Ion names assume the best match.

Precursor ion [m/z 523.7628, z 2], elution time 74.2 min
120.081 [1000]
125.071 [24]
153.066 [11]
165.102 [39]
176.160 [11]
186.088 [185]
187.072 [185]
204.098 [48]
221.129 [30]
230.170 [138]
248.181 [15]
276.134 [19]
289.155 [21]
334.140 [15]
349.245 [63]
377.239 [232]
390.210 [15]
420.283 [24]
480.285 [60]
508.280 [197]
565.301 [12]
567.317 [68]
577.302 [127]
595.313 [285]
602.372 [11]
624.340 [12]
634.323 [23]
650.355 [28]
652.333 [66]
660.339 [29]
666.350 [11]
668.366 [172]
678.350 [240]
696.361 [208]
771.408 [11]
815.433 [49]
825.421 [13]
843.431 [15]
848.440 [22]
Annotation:
immonium F 120.081
y2-18 186.088
y2-17 187.072
y2 204.098
tag ion 230.170
FQ internal 276.134
y3-17 334.140
a1 349.245
b1 377.239
a2 480.285
b2 508.280
a3 567.317
b3-18 577.302
b3 595.313
a4 668.366
b4-18 678.350
b4 696.361
a5 815.433
b5-18 825.421
b5 843.431
Assignment: [+229.1629]-FMSTFQG - near certain, 98%
PTMs: a TMT 6/10/11-plex tag on the N-terminus
Chemical formula: C45[13C]4H72N9[15N]O13S
Error: +0.5 ppm
Share of listed intensity explained: 89%
Backbone bonds with an ion: 5 of 6
Protein's organism: Drosophila melanogaster
Measured neutral mass: 1045.511 Da
Stretches of unproven order: Q6-G7

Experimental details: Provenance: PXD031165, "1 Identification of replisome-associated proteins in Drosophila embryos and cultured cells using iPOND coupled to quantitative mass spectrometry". Organism: Drosophila melanogaster. Experimental condition: extract: iPOND streptavidin pull-down of EdU-labelled nascent chromatin; multiplexed conditions: EdU pulse and thymidine chase replicates. Proteins were digested with trypsin. MS2 fragmentation method: HCD.